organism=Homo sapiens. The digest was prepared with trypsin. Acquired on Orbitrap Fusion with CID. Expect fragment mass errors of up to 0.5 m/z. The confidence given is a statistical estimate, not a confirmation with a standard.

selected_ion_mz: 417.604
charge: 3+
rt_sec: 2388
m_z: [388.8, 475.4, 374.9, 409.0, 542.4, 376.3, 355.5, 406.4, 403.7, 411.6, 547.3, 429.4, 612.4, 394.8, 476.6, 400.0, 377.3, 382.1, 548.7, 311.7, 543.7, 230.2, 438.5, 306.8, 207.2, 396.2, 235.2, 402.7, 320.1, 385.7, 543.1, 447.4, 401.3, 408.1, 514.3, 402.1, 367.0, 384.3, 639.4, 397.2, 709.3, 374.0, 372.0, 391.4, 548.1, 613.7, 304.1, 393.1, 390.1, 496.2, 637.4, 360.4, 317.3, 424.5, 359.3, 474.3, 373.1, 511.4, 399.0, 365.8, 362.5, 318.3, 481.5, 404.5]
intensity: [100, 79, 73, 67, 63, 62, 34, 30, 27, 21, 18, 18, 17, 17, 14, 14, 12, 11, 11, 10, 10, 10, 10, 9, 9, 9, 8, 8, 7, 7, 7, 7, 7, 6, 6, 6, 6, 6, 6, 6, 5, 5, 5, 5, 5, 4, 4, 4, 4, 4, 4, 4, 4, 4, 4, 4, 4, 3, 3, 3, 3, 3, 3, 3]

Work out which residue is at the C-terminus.
K, that is, lysine.

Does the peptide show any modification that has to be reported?
Yes, list a TMT 6/10/11-plex tag on the N-terminus and a TMT 6/10/11-plex tag on K7.

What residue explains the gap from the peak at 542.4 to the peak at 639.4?
The peaks are 97.0 apart, matching proline (P) with residue mass 97.1.

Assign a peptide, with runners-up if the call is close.
[TMT6plex]-AQLPHVK[TMT6plex] (99%)

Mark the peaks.
306.8 y3++; 355.5 y4++; 359.3 y1-NH3; 376.3 y1; 377.3 y1 13C; 388.8 b5++; 401.3 a2; 429.4 b2 or b6-H2O++; 438.5 b6++; 475.4 y2; 542.4 b3; 612.4 y3; 639.4 b4

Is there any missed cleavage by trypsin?
No site was missed.